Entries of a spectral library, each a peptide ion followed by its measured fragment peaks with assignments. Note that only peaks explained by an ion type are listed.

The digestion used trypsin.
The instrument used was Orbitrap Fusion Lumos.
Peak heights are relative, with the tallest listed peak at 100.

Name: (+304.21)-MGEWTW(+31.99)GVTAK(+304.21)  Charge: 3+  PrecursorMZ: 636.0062
272.160 11 internal-VTA
305.214 11 cleaved tag
377.145 7 internal-TW(+31.99)G
436.255 15 b1
451.322 79 y1
493.275 12 b2
522.357 74 y2
594.324 10 a3
622.319 75 b3
623.405 100 y3
722.474 10 y4
779.492 16 y5
780.398 22 a4
808.397 42 b4
891.435 13 b5-H2O
909.447 27 b5
1127.512 11 b6
1184.535 28 b7
Conf.: high

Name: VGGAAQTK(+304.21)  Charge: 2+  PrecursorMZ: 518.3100
157.097 7 b2
186.087 17 internal-GGA
200.103 12 internal-AQ
214.118 34 b3
257.124 29 internal-GGAA
257.160 21 a4
285.156 16 b4
328.198 12 a5
356.193 7 b5
367.230 5 y4-H2O++
367.721 5 y4-NH3++
431.259 2 y6-H2O++
451.320 61 y1
456.257 1 a6
459.772 2 y7-H2O++
466.239 2 b6-H2O
484.251 2 b6
509.801 1 p-NH3++
534.356 7 y2-H2O
552.367 100 y2
585.298 1 b7
662.416 11 y3-H2O
663.399 29 y3-NH3
680.426 40 y3
733.454 3 y4-H2O
734.439 6 y4-NH3
751.464 31 y4
822.496 1 y5
936.540 2 y7
Conf.: very high

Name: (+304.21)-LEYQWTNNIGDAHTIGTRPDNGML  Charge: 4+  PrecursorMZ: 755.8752
110.071 10 imm(H)
136.075 36 imm(Y)
159.091 47 imm(W)
209.103 4 internal-AH
216.097 5 internal-TN
229.093 7 internal-NN
292.128 5 internal-YQ
305.214 6 cleaved tag
330.140 7 internal-TNN
390.303 7 a1
418.296 22 b1
516.217 4 internal-WTNN
519.347 6 a2
547.340 100 b2
646.284 4 y6
656.326 6 y12++
682.407 9 a3
691.844 6 y13++
710.403 53 b3
768.863 7 y15-H2O++
777.868 8 y15++
810.463 11 a4
825.409 4 y16-H2O++
834.406 6 y16++
838.460 70 b4
891.432 5 y17++
939.942 7 y18-NH3++
948.450 14 y18++
960.452 37 y9
990.472 6 y19-NH3++
998.977 7 y19++
1024.535 6 b5
1073.541 25 y10
1092.009 4 y20++
1156.572 5 y11-H2O
1174.585 34 y11
1311.643 18 y12
1382.686 10 y13
1554.726 21 y15
Conf.: very high

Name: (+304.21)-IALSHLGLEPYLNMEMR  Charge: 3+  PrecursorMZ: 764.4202
110.071 53 imm(H)
305.215 8 cleaved tag
306.159 14 y2
390.303 4 a1
404.753 22 b5-H2O++
413.758 60 b5++
418.297 25 b1
470.299 20 b6++
489.335 24 b2
489.806 11 b7-H2O++
498.811 70 b7++
527.245 5 y8++
555.356 12 b8++
566.240 4 y4
602.420 33 b3
619.873 18 b9++
671.441 24 b4-H2O
680.285 9 y5
689.451 100 b4
793.370 6 y6
826.506 8 b5
956.436 8 y7
1036.460 4 y8-NH3
1053.484 95 y8
1164.514 9 y9-H2O
1182.527 25 y9
1295.607 7 y10
1334.619 4 y11-H2O
1352.633 58 y11
1465.722 19 y12
Conf.: high

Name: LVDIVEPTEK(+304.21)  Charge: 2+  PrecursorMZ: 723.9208
185.164 16 a2
201.123 15 internal-DI-CO
213.160 18 b2
215.102 3 internal-VD
229.118 18 internal-DI
305.214 7 cleaved tag
328.186 100 b3
342.203 7 internal-IVE
413.275 19 a4
427.254 8 internal-VDIV
441.270 14 b4
451.320 33 y1
457.229 12 internal-DIVE
540.338 4 b5
580.362 19 y2
663.398 2 y3-H2O
681.411 14 y3
760.452 4 y4-H2O
778.462 92 y4
889.496 12 y5-H2O
907.505 13 y5
1006.573 8 y6
Conf.: very high